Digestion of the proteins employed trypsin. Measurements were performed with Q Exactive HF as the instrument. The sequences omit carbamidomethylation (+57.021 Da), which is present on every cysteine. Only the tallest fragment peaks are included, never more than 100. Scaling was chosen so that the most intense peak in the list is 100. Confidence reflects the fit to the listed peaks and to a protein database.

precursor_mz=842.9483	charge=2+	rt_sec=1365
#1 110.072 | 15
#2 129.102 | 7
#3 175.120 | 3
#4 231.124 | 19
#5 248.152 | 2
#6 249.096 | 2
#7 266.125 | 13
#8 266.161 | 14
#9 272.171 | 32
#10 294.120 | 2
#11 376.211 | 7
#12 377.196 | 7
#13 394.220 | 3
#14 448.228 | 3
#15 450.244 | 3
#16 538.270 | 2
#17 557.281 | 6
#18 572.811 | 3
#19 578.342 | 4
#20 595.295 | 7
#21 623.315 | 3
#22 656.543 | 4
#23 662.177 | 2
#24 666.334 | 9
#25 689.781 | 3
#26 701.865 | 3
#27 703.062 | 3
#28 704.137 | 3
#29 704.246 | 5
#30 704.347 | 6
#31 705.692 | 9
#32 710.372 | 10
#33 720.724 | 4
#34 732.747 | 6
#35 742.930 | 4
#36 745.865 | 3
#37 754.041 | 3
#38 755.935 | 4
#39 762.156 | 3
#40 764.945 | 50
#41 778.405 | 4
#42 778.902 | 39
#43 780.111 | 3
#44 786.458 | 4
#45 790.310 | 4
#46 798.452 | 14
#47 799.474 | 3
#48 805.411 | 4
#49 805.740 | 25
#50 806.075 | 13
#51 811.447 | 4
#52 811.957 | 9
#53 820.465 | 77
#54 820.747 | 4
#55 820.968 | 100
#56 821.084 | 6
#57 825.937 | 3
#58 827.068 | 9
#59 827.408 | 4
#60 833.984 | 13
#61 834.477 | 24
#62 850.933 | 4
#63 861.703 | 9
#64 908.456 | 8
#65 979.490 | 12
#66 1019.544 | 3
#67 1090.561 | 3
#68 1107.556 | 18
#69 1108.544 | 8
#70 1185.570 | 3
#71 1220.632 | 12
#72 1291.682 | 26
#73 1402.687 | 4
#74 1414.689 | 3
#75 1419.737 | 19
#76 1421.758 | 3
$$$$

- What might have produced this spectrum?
  KHQALQAEIAGHEPR
Conf.: 99%

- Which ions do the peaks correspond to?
  110.07 immonium H, 175.12 y1, 248.15 b2-H2O, 266.13 internal-AGH, 266.16 b2, 272.17 y2, 376.21 b3-H2O, 377.20 b3-NH3, 394.22 b3, 448.23 b4-NH3, 450.24 internal-HQAL, 538.27 y4, 578.34 b5, 595.30 y5, 666.33 y6, 701.87 y13-NH3++, 710.37 y13++, 778.90 y14++, 908.46 y8, 979.49 y9, 1107.56 y10, 1220.63 y11, 1291.68 y12, 1402.69 y13-NH3, 1419.74 y13

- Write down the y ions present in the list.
  y1, y2, y4, y5, y6, y8, y9, y10, y11, y12, y13 and y14.

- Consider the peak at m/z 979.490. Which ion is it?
  Peak at m/z 979.490, assigned y9: the last 9 residues (AEIAGHEPR), charge 1+.